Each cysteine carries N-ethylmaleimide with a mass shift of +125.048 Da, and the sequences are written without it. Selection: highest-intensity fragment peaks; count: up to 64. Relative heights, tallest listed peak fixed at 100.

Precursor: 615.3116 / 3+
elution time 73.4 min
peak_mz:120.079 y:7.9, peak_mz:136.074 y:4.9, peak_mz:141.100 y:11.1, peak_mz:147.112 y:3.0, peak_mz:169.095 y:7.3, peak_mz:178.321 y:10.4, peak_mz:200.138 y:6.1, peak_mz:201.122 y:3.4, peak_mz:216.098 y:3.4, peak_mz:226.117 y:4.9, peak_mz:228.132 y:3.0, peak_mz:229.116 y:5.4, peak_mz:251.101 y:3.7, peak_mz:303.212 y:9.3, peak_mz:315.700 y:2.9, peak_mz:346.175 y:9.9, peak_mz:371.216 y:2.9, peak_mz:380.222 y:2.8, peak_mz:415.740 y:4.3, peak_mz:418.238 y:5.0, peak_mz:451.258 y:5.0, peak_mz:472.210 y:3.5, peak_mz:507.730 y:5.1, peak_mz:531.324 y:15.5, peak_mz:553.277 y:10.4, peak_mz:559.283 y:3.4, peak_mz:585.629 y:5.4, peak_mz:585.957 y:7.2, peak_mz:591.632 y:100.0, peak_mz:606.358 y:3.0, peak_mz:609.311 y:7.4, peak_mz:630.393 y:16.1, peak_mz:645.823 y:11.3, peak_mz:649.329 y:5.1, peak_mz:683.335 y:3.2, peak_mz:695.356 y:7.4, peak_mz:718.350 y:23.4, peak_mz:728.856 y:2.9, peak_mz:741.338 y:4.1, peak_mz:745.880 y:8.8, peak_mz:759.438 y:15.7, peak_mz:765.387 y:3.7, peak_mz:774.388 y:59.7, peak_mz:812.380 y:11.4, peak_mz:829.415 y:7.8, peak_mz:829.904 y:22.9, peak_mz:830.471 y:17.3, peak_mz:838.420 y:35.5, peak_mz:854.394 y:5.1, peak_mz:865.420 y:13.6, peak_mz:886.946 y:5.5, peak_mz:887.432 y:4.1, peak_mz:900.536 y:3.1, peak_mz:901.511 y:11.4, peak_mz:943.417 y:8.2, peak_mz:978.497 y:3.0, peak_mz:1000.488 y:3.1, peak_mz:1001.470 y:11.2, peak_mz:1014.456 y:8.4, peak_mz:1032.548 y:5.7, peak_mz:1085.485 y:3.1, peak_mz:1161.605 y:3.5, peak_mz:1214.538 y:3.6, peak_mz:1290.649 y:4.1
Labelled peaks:
- 141.10: a2
- 147.11: y1
- 169.10: b2
- 201.12: TV internal
- 226.12: PQ internal
- 229.12: VE internal
- 303.21: y2
- 315.70: y5²⁺
- 371.22: y6-H2O²⁺
- 380.22: y6²⁺
- 415.74: y7²⁺
- 418.24: y3
- 451.26: y8²⁺
- 531.32: y4
- 559.28: y15³⁺
- 591.63: y16³⁺
- 609.31: precursor-H2O³⁺
- 630.39: y5
- 645.82: y11²⁺
- 683.34: b7
- 695.36: y12²⁺
- 745.88: y13²⁺
- 759.44: y6
- 765.39: y14-H2O²⁺
- 774.39: y14²⁺
- 812.38: b8
- 829.42: y15-H2O²⁺
- 829.90: y15-NH3²⁺
- 830.47: y7
- 838.42: y15²⁺
- 886.95: y16²⁺
- 901.51: y8
- 943.42: b9
- 1014.46: b10
- 1032.55: y9
- 1085.49: b11
- 1214.54: b12
Best match: APQGTVEEMAAEVLDRK
Certainty: secure, 99%
Modified residues: none; Error: -0.9 ppm; Intensity explained: 73%; Bonds covered: 16 of 16; Residues whose order the peaks leave open: none

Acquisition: The study's record names Yarrowia lipolytica and Rhodotorula toruloides. Conditions of this sample: strain: IFO0880; material: cells; method: label-free data-dependent acquisition, Orbitrap Fusion Lumos. Protein digestion was performed with trypsin. The method of fragmentation was HCD.